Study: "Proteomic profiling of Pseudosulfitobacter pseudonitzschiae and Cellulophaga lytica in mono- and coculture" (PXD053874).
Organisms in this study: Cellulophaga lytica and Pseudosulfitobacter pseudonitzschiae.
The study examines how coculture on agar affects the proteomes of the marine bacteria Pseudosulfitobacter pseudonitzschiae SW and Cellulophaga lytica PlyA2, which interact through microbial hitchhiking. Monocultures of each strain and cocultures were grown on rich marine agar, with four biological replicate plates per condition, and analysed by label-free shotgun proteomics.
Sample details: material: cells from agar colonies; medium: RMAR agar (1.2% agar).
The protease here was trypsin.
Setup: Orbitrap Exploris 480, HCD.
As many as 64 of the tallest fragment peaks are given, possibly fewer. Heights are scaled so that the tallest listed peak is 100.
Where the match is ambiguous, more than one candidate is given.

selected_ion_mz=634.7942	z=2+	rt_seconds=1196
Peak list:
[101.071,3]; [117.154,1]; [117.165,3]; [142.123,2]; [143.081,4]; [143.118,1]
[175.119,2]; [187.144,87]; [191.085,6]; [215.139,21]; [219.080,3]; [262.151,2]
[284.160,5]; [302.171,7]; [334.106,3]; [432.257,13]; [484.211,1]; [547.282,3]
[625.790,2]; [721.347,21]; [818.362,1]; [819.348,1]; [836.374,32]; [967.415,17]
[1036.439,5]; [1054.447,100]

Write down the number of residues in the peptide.
The peptide has 12 residues.

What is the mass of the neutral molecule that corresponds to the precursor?
Taking the proton mass 1.00728 off the m/z and then multiplying by 2 gives 1267.574 Da.

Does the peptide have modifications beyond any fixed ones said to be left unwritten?
No reportable modification.

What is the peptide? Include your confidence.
{"TISMDSSDGLSR": "confident, 99%"}

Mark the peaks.
1054.447 [y10], 187.144 [a2], 836.374 [y8], 215.139 [b2], 721.347 [y7], 967.415 [y9], 432.257 [y4], 302.171 [b3], 191.085 [int(SM-CO)], 1036.439 [y10-H2O], 284.160 [b3-H2O], 219.080 [int(SM)], 334.106 [int(SMD)], 547.282 [y5], 262.151 [y2], 625.790 [precursor-H2O^2+], 175.119 [y1], 818.362 [y8-H2O], 819.348 [y8-NH3], 484.211 [y9^2+]

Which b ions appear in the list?
b2 and b3.